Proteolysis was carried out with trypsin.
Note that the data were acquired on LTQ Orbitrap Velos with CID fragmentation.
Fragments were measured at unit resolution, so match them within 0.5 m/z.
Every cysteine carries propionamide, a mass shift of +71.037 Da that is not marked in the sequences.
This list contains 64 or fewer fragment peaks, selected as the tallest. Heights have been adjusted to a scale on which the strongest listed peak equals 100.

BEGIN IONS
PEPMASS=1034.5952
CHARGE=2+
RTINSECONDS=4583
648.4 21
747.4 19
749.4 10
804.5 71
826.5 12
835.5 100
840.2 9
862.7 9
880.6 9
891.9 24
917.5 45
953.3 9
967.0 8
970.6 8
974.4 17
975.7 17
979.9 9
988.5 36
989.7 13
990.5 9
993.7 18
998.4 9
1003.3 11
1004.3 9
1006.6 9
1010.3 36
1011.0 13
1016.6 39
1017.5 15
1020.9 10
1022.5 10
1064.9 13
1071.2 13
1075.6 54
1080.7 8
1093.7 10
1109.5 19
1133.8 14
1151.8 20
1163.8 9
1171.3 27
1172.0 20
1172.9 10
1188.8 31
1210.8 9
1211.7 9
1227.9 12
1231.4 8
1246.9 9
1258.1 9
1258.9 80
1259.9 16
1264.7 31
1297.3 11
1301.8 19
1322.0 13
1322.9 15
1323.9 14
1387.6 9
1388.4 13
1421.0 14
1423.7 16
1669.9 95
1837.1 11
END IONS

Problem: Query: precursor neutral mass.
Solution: A neutral mass of 2067.176 Da follows from (m/z − 1.00728) × 2.

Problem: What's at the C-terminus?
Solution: It is arginine (R).

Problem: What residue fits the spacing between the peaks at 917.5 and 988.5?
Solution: The observed gap, 71.0, agrees with the residue mass of alanine (A), 71.0.

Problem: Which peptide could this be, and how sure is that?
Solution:
* TIAIPGTLLISAIGVMADVGR (0.99)

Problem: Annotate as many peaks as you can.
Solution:
648.4,y6
747.4,y7
804.5,y8
835.5,y17^2+
880.6,b9
917.5,y9
970.6,y10-18
988.5,y10
989.7,y10 iso1
993.7,b10
1075.6,y11
1080.7,b11
1133.8,b12-18
1151.8,b12
1188.8,y12
1264.7,b13
1301.8,y13
1322.0,b14
1421.0,b15
1669.9,y17
1837.1,b19

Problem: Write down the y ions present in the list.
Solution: y6, y7, y8, y9, y10, y11, y12, y13 and y17.